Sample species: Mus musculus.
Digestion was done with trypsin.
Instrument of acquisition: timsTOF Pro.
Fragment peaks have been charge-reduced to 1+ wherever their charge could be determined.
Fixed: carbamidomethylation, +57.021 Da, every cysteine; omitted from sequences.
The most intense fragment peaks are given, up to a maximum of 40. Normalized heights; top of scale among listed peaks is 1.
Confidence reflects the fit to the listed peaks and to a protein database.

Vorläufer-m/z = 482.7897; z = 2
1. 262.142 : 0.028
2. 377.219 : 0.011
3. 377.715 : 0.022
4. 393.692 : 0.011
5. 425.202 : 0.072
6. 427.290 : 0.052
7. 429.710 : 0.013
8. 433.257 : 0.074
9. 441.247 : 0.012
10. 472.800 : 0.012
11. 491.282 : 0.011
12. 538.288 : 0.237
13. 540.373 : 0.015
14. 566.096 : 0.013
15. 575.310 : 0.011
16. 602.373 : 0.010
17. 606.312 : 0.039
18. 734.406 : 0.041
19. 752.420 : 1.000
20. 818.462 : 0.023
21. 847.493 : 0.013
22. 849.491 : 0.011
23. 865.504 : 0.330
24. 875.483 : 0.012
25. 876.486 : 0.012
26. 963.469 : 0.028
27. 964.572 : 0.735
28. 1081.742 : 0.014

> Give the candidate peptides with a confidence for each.
#1 VLK(hib)LYDK | highly likely, 90%

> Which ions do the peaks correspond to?
y2: 262.142
y3: 425.202
b3: 427.290
y6(2+): 433.257
y4: 538.288
b4: 540.373
internal K(hib)LYD: 606.312
y5-18: 734.406
y5: 752.420
b6: 818.462
y6-18: 847.493
y6: 865.504
precursor: 964.572

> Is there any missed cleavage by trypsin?
No, none.

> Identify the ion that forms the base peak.
That peak, m/z 752.420, is y5: the last 5 residues (KLYDK), charge 1+.

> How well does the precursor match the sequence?
m/z (calc) = 482.7893; error = +0.8 ppm.